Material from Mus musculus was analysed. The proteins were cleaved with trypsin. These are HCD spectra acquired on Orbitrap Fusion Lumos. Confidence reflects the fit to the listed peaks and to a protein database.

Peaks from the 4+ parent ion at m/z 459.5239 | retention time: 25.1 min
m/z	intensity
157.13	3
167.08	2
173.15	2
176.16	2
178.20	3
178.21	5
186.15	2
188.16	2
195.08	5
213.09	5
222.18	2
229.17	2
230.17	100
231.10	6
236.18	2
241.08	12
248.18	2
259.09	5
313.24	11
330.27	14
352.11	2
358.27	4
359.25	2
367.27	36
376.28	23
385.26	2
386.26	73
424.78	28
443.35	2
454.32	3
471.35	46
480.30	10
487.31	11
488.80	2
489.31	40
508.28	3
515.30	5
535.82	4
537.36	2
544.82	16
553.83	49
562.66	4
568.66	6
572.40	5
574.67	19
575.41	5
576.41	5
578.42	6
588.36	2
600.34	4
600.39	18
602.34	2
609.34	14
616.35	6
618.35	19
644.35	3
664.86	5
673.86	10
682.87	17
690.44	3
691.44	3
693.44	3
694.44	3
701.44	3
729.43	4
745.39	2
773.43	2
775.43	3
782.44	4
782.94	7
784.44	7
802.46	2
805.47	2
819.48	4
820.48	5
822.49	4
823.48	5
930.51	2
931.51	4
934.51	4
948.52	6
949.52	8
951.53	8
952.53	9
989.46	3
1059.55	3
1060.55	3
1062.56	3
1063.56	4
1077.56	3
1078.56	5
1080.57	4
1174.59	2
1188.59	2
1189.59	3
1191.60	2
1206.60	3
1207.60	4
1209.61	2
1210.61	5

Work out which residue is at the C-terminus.
K, that is, lysine.

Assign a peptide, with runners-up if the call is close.
LK[TMT6plex]EEEEDK[TMT6plex]K[TMT6plex]
Estimated confidence: very strong

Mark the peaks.
whole tag 230.17, y(5)++ 553.83, b(2) 471.35, y(4)++ 489.31, y(2)++ 367.27, y(3)++ 424.78, y(1) 376.28, y(6)++ 618.35, y(8)+++ 574.67, b(3) 600.39, y(7)++ 682.87, y(5)-H2O++ 544.82, y(6)-H2O++ 609.34, internal-EE-H2O 241.08, internal-K[TMT6plex]E 487.31, y(7)-H2O++ 673.86, y(4)-H2O++ 480.30, internal-K[TMT6plex]EE 616.35, internal-EE-CO 231.10, a(3) 572.40, internal-EE 259.09, y(1)-H2O 358.27, b(4) 729.43, a(4) 701.44, b(2)-NH3 454.32, a(2) 443.35, b(2)++ 236.18, internal-K[TMT6plex]EEE 745.39, y(1)-NH3 359.25, internal-EDK[TMT6plex] 602.34

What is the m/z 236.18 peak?
The m/z 236.18 peak is b(2)++, meaning the first 2 residues (LK), charge 2+.

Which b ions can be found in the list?
b2, b3 and b4.

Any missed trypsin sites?
2, after K2 and K8.